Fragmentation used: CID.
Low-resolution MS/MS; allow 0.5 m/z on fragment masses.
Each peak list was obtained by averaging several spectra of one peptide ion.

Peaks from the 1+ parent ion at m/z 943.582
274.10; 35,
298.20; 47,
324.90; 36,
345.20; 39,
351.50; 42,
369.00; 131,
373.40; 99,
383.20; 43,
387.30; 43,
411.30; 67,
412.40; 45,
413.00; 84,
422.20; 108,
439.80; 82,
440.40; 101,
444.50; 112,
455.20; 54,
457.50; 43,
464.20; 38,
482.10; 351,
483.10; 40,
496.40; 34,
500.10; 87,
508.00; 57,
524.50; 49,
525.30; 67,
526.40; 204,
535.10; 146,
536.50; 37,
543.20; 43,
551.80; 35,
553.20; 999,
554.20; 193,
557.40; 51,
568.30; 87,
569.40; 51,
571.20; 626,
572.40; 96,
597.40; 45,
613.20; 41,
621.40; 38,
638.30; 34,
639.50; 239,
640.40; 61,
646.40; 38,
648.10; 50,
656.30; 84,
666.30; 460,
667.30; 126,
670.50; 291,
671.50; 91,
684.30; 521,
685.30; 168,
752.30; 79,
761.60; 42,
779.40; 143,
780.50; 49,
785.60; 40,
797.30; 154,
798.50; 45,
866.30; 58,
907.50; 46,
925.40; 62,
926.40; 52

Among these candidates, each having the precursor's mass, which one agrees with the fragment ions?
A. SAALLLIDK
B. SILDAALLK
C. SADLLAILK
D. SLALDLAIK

The answer is C. The matched b and y ions number 3 for A, 6 for B, 11 for C and 5 for D.

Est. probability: 0.99
Fragment ions:
ion	m/z
b4-H2O	369.00
b5-H2O	482.10
b5-H2O iso1	483.10
b5	500.10
b6-H2O	553.20
b6-H2O iso1	554.20
b6	571.20
a7	656.30
b7-H2O	666.30
b7-H2O iso1	667.30
y6	670.50
y6 iso1	671.50
b7	684.30
b7 iso1	685.30
b8-H2O	779.40
b8-H2O iso1	780.50
b8	797.30